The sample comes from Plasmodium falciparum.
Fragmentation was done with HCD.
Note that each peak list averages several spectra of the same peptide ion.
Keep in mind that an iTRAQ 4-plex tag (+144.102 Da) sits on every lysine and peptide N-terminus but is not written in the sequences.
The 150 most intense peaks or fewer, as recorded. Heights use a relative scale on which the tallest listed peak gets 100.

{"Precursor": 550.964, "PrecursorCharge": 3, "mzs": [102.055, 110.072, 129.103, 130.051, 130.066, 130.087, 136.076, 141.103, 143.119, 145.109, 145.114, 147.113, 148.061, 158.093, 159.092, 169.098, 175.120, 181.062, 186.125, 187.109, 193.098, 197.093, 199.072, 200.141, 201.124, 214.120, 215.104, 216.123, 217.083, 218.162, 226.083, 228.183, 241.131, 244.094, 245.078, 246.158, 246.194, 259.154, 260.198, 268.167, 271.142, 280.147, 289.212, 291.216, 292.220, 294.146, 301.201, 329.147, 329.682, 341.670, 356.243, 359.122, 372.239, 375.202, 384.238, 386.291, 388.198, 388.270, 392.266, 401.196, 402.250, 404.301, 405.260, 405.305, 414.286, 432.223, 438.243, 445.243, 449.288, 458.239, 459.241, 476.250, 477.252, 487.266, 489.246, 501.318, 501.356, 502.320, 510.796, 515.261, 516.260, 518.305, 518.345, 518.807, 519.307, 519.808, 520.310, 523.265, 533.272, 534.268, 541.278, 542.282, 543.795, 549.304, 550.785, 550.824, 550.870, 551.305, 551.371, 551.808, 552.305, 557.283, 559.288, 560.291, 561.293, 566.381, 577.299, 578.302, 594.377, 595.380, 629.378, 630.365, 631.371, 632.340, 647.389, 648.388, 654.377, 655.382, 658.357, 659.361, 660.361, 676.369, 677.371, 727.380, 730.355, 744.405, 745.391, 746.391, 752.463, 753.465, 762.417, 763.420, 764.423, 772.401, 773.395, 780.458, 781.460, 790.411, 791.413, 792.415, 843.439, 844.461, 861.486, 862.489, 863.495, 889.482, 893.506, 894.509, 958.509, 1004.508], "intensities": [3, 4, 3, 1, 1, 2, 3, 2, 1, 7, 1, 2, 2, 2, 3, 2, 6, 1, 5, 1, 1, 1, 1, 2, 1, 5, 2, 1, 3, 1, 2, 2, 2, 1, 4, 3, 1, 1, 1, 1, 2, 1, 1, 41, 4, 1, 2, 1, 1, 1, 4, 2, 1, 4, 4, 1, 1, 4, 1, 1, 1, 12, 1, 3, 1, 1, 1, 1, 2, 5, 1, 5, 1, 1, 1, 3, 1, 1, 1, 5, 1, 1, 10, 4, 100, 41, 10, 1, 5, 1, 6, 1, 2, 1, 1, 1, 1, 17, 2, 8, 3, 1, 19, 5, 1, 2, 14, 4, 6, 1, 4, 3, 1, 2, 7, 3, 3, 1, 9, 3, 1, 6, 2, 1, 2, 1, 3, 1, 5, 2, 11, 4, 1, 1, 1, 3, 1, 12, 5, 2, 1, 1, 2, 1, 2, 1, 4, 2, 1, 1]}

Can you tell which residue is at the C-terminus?
Lysine, symbol K.

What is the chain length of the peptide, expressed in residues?
A total of 12 residues.

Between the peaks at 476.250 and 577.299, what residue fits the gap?
The step is 101.049; threonine (T) has residue mass 101.048 and matches it.

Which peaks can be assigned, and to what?
291.216 = y1 +K, 404.301 = y2 +I, 518.345 = y3 +N, 647.389 = y4 +E, 762.417 = y5 +D, 861.486 = y6 +V, 246.158 = b1 +T, 375.202 = b2 +E, 476.250 = b3 +T, 577.299 = b4 +T, 676.369 = b5 +V, 790.411 = b6 +N, 889.482 = b7 +V, 1004.508 = b8 +D, 386.291 = y2-H2O, 501.318 = y3-NH3, 629.378 = y4-H2O, 630.365 = y4-NH3, 744.405 = y5-H2O, 745.391 = y5-NH3, 844.461 = y6-NH3, 958.509 = y7-NH3, 458.239 = b3-H2O, 559.288 = b4-H2O, 658.357 = b5-H2O, 772.401 = b6-H2O, 218.162 = a1, 549.304 = a4, 186.125 = internal VN-CO, 187.109 = internal VD-CO, 201.124 = internal TV, 214.120 = internal VN, 215.104 = internal VD, 217.083 = internal DE-CO, 226.083 = internal EN-H2O, 244.094 = internal EN, 245.078 = internal DE, 329.147 = internal NVD, 359.122 = internal DEN, 102.055 = immonium E, 145.109 = cleaved tag, 292.220 = y1 isotope, 405.305 = y2 isotope, 459.241 = b3-H2O isotope, 477.252 = b3 isotope, 502.320 = y3-NH3 isotope, 560.291 = b4-H2O isotope, 561.293 = b4-H2O 2nd isotope, 578.302 = b4 isotope, 631.371 = y4-NH3 isotope, 648.388 = y4 isotope, 659.361 = b5-H2O isotope, 660.361 = b5-H2O 2nd isotope, 677.371 = b5 isotope, 746.391 = y5-NH3 isotope, 763.420 = y5 isotope, 764.423 = y5 2nd isotope, 773.395 = b6-H2O isotope, 791.413 = b6 isotope, 792.415 = b6 2nd isotope, 862.489 = y6 isotope

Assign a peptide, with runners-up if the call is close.
TETTVNVDENIK 99%

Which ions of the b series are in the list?
b1, b2, b3, b4, b5, b6, b7 and b8.

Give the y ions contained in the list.
y1, y2, y3, y4, y5 and y6.